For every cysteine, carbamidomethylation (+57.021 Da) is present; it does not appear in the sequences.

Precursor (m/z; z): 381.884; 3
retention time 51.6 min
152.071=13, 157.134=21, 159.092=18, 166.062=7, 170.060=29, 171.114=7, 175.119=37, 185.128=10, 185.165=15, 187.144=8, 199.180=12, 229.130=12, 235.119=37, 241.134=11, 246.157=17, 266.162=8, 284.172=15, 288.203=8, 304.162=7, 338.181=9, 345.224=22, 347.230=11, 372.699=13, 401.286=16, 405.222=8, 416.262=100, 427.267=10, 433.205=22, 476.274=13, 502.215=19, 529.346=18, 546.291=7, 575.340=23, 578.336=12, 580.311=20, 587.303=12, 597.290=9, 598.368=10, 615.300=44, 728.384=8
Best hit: KEDELIAVAR, 99%
Mods: none
Formula: C49H86N14O17
Calculated mass: 1142.6295 Da
Intensity explained: 48%
From protein: Uncharacterized protein aq_1476 (aq_1476, O67453)
Residues: 56-65
Species: Aquifex aeolicus
Order not fixed by the main ion series: K1-E4
Assignments:
152.071=13 (unassigned), 157.134=21 (IA-28 internal), 159.092=18 (unassigned), 166.062=7 (unassigned), 170.060=29 (unassigned), 171.114=7 (AV internal), 175.119=37 (y1), 185.128=10 (IA internal), 185.165=15 (unassigned), 187.144=8 (unassigned), 199.180=12 (unassigned), 229.130=12 (y2-17), 235.119=37 (unassigned), 241.134=11 (unassigned), 246.157=17 (y2), 266.162=8 (unassigned), 284.172=15 (unassigned), 288.203=8 (unassigned), 304.162=7 (unassigned), 338.181=9 (unassigned), 345.224=22 (y3), 347.230=11 (unassigned), 372.699=13 (unassigned), 401.286=16 (unassigned), 405.222=8 (unassigned), 416.262=100 (y4), 427.267=10 (unassigned), 433.205=22 (unassigned), 476.274=13 (unassigned), 502.215=19 (b4), 529.346=18 (y5), 546.291=7 (unassigned), 575.340=23 (unassigned), 578.336=12 (unassigned), 580.311=20 (unassigned), 587.303=12 (a5), 597.290=9 (b5-18), 598.368=10 (unassigned), 615.300=44 (b5), 728.384=8 (b6)

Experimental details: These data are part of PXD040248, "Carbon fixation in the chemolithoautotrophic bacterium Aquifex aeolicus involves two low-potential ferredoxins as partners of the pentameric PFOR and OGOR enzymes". The sample originates from Aquifex aeolicus. Conditions of this sample: strain: VF5; material: cells; medium: SME mineral medium with H2/CO2 and thiosulfate; time: late exponential phase; extract: soluble fraction. Digest: trypsin. Spectra from Q Exactive, fragmentation method HCD.